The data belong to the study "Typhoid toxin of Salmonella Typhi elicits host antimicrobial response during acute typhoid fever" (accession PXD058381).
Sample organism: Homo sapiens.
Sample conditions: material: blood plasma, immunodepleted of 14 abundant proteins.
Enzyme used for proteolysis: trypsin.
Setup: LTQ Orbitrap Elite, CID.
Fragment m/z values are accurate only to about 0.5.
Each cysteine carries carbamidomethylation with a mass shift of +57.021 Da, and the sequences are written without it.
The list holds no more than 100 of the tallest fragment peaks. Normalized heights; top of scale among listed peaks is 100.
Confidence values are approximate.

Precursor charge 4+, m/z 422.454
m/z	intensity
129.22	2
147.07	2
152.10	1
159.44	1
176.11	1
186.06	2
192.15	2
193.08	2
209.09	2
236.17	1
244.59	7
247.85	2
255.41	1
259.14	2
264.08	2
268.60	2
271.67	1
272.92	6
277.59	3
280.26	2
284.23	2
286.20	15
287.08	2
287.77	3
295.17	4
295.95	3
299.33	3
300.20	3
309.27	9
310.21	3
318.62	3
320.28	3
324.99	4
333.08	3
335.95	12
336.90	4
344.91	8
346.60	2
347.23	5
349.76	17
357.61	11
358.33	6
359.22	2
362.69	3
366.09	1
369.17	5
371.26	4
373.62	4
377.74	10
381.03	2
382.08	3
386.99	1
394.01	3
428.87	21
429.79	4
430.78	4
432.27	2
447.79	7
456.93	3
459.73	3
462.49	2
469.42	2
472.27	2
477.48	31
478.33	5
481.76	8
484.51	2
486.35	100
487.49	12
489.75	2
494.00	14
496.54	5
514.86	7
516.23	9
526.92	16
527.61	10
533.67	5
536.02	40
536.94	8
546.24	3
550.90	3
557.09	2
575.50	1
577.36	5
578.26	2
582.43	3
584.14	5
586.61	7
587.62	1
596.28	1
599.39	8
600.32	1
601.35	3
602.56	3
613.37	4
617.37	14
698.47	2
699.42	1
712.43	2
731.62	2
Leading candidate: AHCFTVDDKEHSIK (confident)
Mods: only the fixed ones; Elemental formula: C72H111N21O24S; Monoisotopic mass: 1685.7832 Da; Intensity explained: 48%; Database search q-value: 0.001; Order not fixed by the main ion series: A1-H2, D8-K9, E10-H11, S12-K14
Assigned peaks: 286.20: y7^3+; 309.27: b5^2+; 347.23: y3; 357.61: y9^3+; 369.17: b3; 428.87: y7^2+; 477.48: y8-H2O^2+; 486.35: y8^2+; 494.00: y12^3+; 516.23: b4; 526.92: y9-H2O^2+; 536.02: y9^2+; 613.37: y5; 617.37: b5